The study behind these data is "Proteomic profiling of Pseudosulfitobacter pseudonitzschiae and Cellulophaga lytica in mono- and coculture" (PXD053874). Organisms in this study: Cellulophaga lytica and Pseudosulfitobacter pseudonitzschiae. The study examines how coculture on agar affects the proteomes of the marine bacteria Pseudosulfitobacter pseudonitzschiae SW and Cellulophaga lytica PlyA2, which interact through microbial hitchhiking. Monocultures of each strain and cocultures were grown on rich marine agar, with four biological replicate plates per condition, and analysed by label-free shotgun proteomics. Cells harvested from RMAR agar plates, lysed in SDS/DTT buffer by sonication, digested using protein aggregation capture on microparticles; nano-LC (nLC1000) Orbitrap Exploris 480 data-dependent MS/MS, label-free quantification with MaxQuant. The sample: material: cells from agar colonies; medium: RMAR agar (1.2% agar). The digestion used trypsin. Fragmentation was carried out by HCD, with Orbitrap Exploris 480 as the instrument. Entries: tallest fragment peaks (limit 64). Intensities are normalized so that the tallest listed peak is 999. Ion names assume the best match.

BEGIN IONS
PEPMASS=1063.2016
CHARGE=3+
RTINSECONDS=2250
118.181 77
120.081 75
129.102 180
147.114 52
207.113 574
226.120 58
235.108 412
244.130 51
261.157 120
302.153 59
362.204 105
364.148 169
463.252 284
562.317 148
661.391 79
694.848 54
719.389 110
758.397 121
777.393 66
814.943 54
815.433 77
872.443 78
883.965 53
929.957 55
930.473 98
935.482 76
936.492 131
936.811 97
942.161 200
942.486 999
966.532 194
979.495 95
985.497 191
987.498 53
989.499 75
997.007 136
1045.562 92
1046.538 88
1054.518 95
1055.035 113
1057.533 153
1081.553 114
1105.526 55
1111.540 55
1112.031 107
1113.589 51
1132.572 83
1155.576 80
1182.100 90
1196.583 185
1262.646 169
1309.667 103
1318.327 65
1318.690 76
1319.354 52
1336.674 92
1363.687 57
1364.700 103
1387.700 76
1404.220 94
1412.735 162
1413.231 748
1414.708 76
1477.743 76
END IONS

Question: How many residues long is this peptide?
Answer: Its length is 29 residues.

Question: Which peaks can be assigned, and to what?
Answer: 120.081 -> imm. F, 129.102 -> y1-H2O, 147.114 -> y1, 207.113 -> a2, 235.108 -> b2, 244.130 -> y2-NH3, 261.157 -> y2, 302.153 -> internal PGF, 362.204 -> y3, 364.148 -> b3, 463.252 -> y4, 562.317 -> y5, 661.391 -> y6, 719.389 -> y13²⁺, 883.965 -> y16²⁺, 966.532 -> y9, 987.498 -> b18-H2O²⁺, 1046.538 -> y19-NH3²⁺, 1055.035 -> y19²⁺, 1057.533 -> precursor-NH3³⁺, 1081.553 -> y10, 1111.540 -> b20²⁺, 1196.583 -> y11, 1309.667 -> y12, 1404.220 -> y26-NH3²⁺, 1412.735 -> y26²⁺

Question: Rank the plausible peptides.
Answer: SFEPGFTLAERADTLDKLDDGTFVVTTNK
Estimated probability: 99%

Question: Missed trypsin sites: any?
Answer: The missed-cleavage count is 2, with no cut after R11 and K17.